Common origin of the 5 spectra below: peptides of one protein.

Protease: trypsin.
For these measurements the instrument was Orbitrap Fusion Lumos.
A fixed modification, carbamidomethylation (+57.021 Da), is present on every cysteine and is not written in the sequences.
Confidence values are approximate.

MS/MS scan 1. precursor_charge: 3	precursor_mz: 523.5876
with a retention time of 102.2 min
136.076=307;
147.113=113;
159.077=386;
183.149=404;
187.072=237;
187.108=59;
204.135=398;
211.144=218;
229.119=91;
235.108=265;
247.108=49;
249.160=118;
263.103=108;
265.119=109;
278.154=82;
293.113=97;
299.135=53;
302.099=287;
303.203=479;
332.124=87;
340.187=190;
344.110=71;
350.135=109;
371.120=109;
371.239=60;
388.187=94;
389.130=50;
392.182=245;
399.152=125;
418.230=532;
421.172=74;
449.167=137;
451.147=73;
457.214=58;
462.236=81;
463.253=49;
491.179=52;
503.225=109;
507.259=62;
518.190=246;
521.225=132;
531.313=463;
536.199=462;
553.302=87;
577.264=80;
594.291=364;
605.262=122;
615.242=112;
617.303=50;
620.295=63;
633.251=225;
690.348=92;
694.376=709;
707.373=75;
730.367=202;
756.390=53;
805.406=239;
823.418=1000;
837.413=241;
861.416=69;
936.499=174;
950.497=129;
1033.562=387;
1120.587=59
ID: DADFSPIEYLDVGK (0.99)
Explained peaks: {"imm. Y": 136.08, "y1": 147.11, "a2": 159.08, "internal PI-28": 183.15, "b2": 187.07, "y2-17": 187.11, "y2": 204.14, "internal PI": 211.14, "internal LD": 229.12, "internal FS": 235.11, "internal DF": 263.10, "internal EY-28": 265.12, "internal EY": 293.11, "b3": 302.10, "y3": 303.20, "internal DFS-18": 332.12, "internal PIE": 340.19, "internal DFS": 350.14, "internal YLD": 392.18, "y4": 418.23, "a4": 421.17, "b4": 449.17, "b5-18": 518.19, "internal EYLD": 521.23, "y5": 531.31, "b5": 536.20, "b6-18": 615.24, "b6": 633.25, "y6": 694.38, "y7-18": 805.41, "y7": 823.42, "y8": 936.50, "y9": 1033.56, "y10": 1120.59}

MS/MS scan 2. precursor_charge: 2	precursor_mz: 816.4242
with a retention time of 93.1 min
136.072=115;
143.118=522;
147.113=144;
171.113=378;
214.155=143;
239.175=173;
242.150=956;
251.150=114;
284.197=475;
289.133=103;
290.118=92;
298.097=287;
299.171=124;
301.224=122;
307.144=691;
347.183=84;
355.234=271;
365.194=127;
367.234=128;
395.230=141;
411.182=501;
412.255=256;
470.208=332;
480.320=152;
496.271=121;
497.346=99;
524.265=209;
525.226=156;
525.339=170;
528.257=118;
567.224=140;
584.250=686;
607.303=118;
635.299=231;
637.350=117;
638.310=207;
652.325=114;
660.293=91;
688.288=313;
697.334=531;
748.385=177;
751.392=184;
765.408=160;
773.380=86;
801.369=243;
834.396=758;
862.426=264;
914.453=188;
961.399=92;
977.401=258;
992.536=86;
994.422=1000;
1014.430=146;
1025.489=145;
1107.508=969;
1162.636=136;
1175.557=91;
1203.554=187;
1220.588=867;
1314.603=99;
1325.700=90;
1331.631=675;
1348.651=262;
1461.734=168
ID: GIIQLLCHLNYCK (0.99)
Explained peaks: {"a2": 143.12, "y1": 147.11, "b2": 171.11, "internal IQ-28": 214.16, "internal IQ": 242.15, "internal HL": 251.15, "b3": 284.20, "y2-18": 289.13, "y2-17": 290.12, "internal CH": 298.10, "y2": 307.14, "internal IIQ": 355.23, "internal HLN": 365.19, "b4-17": 395.23, "internal LCH": 411.18, "b4": 412.26, "y3": 470.21, "a5": 497.35, "internal LLCH": 524.27, "internal CHLN": 525.23, "b5": 525.34, "internal HLNY": 528.26, "y4-17": 567.22, "y4": 584.25, "y5": 697.33, "y6": 834.40, "y7-17": 977.40, "y7": 994.42, "y8": 1107.51, "b10": 1162.64, "y9": 1220.59, "b11": 1325.70, "y10-17": 1331.63, "y10": 1348.65, "y11": 1461.73}

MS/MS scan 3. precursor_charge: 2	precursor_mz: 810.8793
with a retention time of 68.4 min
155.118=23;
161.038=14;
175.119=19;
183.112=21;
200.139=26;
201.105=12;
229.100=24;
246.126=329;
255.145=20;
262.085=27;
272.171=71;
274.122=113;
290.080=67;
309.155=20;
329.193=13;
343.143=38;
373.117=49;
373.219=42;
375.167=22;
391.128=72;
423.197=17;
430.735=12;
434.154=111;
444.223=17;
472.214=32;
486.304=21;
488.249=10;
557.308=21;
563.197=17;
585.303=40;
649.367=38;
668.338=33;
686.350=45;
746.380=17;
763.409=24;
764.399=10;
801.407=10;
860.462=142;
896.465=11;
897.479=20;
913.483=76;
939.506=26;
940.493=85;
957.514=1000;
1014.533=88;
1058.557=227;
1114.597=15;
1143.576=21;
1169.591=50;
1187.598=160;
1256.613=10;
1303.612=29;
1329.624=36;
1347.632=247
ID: CLCETPPNYLTPR (0.99)
Explained peaks: {"y1": 175.12, "a2": 246.13, "y2-17": 255.15, "internal CE-28": 262.09, "y2": 272.17, "b2": 274.12, "internal CE": 290.08, "internal PPN": 309.16, "internal CET-18": 373.12, "y3": 373.22, "internal PNY": 375.17, "internal CET": 391.13, "y7(2+)": 430.74, "b3": 434.15, "y4": 486.30, "internal PNYL": 488.25, "b4": 563.20, "y10-18(2+)": 585.30, "y5": 649.37, "internal PPNYLT": 686.35, "y6-17": 746.38, "y6": 763.41, "y7": 860.46, "y8-18": 939.51, "y8-17": 940.49, "y8": 957.51, "y9": 1058.56, "y10-18": 1169.59, "y10": 1187.60, "y11-18": 1329.62, "y11": 1347.63}

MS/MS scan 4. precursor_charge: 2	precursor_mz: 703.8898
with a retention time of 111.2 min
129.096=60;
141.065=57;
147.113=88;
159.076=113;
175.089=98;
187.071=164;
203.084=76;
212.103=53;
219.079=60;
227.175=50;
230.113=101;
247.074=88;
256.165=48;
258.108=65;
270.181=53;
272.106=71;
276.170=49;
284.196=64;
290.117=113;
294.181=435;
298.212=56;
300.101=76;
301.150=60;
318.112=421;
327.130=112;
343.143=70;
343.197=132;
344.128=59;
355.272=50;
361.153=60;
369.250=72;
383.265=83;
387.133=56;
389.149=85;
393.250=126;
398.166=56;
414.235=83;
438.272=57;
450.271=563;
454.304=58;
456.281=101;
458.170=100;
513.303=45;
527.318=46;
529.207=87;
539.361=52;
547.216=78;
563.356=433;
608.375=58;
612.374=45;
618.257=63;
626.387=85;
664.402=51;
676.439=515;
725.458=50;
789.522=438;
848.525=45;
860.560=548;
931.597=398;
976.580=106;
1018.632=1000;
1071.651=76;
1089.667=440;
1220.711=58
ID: ADMASAAILLGVFK (0.99)
Explained peaks: {"y1": 147.11, "a2": 159.08, "internal MA-28": 175.09, "b2": 187.07, "internal MA": 203.08, "internal ASA-18": 212.10, "internal DM-28": 219.08, "internal IL": 227.18, "internal ASA": 230.11, "internal DM": 247.07, "internal AAI": 256.17, "internal LGV": 270.18, "y2-18": 276.17, "internal LLG": 284.20, "a3": 290.12, "y2": 294.18, "internal AIL": 298.21, "b3-18": 300.10, "internal ASAA": 301.15, "b3": 318.11, "internal SAAI": 343.20, "a4": 361.15, "internal AAIL": 369.25, "internal LLGV": 383.27, "b4": 389.15, "y3": 393.25, "y4": 450.27, "b5-18": 458.17, "b6-18": 529.21, "b6": 547.22, "y5": 563.36, "b7": 618.26, "y6": 676.44, "y7": 789.52, "y8": 860.56, "y9": 931.60, "y10": 1018.63, "y11-18": 1071.65, "y11": 1089.67, "y12": 1220.71}

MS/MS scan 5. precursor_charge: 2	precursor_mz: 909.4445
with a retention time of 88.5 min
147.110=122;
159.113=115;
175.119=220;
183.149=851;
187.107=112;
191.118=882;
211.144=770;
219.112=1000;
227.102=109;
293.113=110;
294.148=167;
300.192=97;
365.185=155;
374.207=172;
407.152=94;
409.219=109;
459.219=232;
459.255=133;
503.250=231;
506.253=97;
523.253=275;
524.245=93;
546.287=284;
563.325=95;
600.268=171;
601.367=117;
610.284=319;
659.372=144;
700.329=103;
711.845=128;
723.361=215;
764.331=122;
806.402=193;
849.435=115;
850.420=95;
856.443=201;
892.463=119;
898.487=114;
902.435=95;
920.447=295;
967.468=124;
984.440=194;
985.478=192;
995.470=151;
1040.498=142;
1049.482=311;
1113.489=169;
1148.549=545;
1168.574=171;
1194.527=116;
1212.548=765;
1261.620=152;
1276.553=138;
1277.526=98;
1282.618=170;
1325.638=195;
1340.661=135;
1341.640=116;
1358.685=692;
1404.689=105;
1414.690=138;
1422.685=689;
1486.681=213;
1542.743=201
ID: AFIPLYENM[Oxidation]LSGTAM[Oxidation]K (0.99)
Explained peaks: {"a2": 191.12, "b2": 219.11, "y2": 294.15, "y3": 365.19, "internal PLY": 374.21, "internal YEN": 407.15, "y5-64": 459.26, "internal PLYE": 503.25, "y5": 523.25, "y6-64": 546.29, "y6": 610.28, "y7-64": 659.37, "internal PLYENM[Oxidation]": 764.33, "y8-64": 806.40, "y9-64": 920.45, "y9": 984.44, "y10": 1113.49, "y11-64": 1212.55, "y11": 1276.55, "y12-64": 1325.64, "y13-64": 1422.69, "y13": 1486.68}

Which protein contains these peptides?
Cytosol aminopeptidase (g.23098, A0A1B6G7K8, Cuerna arida).

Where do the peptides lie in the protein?
DADFSPIEYLDVGK (100-113), CLCETPPNYLTPR (192-204), ADMASAAILLGVFK (291-304), AFIPLYENMLSGTAMK (317-332), GIIQLLCHLNYCK (495-507).

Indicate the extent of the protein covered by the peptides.
70 of 524 residues; coverage 13%.